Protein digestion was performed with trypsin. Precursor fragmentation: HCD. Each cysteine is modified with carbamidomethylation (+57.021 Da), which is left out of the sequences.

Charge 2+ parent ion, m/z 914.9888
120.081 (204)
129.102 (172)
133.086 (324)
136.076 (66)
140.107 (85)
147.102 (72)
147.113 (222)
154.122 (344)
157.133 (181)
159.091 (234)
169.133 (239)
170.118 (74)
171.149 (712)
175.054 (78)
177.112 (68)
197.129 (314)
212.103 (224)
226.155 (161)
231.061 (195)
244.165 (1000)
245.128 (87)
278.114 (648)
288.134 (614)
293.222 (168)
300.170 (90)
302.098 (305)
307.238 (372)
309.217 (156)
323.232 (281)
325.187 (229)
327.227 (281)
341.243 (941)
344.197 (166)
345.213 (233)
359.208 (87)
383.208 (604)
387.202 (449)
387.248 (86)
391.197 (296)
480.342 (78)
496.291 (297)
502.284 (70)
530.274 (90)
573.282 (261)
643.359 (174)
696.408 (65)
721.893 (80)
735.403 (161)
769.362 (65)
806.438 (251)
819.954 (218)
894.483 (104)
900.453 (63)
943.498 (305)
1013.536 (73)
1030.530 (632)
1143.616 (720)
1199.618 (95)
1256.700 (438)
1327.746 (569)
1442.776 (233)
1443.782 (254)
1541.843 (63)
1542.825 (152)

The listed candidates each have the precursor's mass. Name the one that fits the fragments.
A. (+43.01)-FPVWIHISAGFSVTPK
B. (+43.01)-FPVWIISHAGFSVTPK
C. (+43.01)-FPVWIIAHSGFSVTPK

Best fit: B

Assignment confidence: strong
Identified fragments: 147.113 is y1+, 244.165 is y2+, 345.213 is y3+, 735.403 is y7+, 806.438 is y8+, 943.498 is y9+, 1030.530 is y10+, 1143.616 is y11+, 1256.700 is y12+, 1442.776 is y13+, 721.893 is y13++, 1541.843 is y14+, 819.954 is y15++, 288.134 is b2+, 387.202 is b3+, 573.282 is b4+, 129.102 is y1-H2O+, 226.155 is y2-H2O+, 359.208 is a3+, 383.208 is internal PVW, 391.197 is internal GFSV, 496.291 is internal PVWI, 696.408 is internal PVWIIS, 120.081 is Imm-F, 159.091 is Imm-W, 1443.782 is y13+ iso1